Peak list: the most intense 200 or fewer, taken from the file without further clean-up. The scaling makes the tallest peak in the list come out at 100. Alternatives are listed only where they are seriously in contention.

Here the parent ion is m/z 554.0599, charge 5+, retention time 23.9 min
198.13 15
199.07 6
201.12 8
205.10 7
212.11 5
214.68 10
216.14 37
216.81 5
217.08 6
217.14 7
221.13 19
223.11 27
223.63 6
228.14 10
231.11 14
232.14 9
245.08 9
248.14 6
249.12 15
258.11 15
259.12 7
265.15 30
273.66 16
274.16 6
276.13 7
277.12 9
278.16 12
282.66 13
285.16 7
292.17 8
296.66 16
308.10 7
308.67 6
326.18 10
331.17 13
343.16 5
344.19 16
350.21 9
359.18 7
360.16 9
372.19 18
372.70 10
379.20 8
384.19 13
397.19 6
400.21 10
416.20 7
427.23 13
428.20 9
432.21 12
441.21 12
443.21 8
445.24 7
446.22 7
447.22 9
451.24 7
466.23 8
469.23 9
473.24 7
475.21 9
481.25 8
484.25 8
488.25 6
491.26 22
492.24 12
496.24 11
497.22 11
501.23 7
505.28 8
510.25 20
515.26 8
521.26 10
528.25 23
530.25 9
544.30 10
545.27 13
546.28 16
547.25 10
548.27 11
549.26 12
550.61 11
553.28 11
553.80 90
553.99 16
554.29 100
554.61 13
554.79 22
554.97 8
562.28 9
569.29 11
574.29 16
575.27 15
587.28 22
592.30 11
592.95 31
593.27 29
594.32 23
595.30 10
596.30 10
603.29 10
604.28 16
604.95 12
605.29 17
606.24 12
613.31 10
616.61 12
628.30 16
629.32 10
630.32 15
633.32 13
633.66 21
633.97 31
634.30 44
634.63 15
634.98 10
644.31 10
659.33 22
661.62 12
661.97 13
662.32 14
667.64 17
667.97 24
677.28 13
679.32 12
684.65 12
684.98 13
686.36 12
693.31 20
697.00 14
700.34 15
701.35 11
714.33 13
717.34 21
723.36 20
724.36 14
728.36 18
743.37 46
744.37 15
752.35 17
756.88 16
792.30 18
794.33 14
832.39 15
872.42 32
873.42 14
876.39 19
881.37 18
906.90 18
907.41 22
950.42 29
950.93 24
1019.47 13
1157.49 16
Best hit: SKQFTSSTSYNRGDSTFESKSYKM
Assignment confidence: secure, 99%
Could also be: -
Modified residues: none
Elemental formula: C118H180N32O43S
Explained intensity: 36%
Bonds covered: 16 of 23
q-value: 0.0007
Taxon: Homo sapiens
Order taken from the database: S1-K2, N11-D14, S15-T16, S19-K20, K23-M24
Assigned peaks: 198.13 b(2)-H2O, 216.14 b(2), 217.14 b(2) 13C, 278.16 y(2), 296.66 b(5)++, 326.18 b(3)-H2O, 331.17 b(6)-H2O++, 344.19 b(3), 372.19 y(6)++, 372.70 y(6)++ 13C, 379.20 KSY internal, 428.20 y(7)-NH3++, 432.21 ESKS internal, 441.21 y(3), 466.23 SKSY internal, 469.23 b(9)-NH3++, 473.24 b(4)-H2O, 491.26 b(4), 492.24 FESK internal, 501.23 y(8)-H2O++, 505.28 KQFT internal, 510.25 y(8)++, 528.25 y(4), 550.61 y(14)+++, 574.29 b(5)-H2O, 575.27 b(5)-NH3, 592.30 b(5), 595.30 y(10)-H2O++, 604.28 y(10)++, 604.95 y(15)+++, 605.29 y(15)+++ 13C, 633.97 y(16)+++, 634.30 y(16)+++ 13C, 634.63 y(16)+++ 13C2, 662.32 b(6)-NH3, 667.64 y(17)+++, 667.97 y(17)+++ 13C, 679.32 b(6), 714.33 b(13)-NH3++, 743.37 y(6), 744.37 y(6) 13C, 872.42 y(7), 873.42 y(7) 13C, 906.90 y(15)++, 907.41 y(15)++ 13C, 950.42 y(16)++, 950.93 y(16)++ 13C, 1019.47 y(8)

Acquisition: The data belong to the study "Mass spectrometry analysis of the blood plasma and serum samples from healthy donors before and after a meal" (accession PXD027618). Organism(s): Homo sapiens. Healthy donors gave serum before a meal and 3, 5, 7 and 9 h after a meal to follow how microbiota-derived (non-human) peptides in the bloodstream change over time after food intake. Serum peptidomes were searched against a combined human and human-microbiota protein database. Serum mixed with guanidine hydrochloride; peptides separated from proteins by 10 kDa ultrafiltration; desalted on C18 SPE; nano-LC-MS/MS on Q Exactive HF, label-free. Conditions of this sample: material: blood serum; clinical group: healthy; extract: endogenous peptides (below 10 kDa ultrafiltrate, C18 desalted). No digest: the peptides were measured without adding a protease. MS/MS acquired on Q Exactive HF.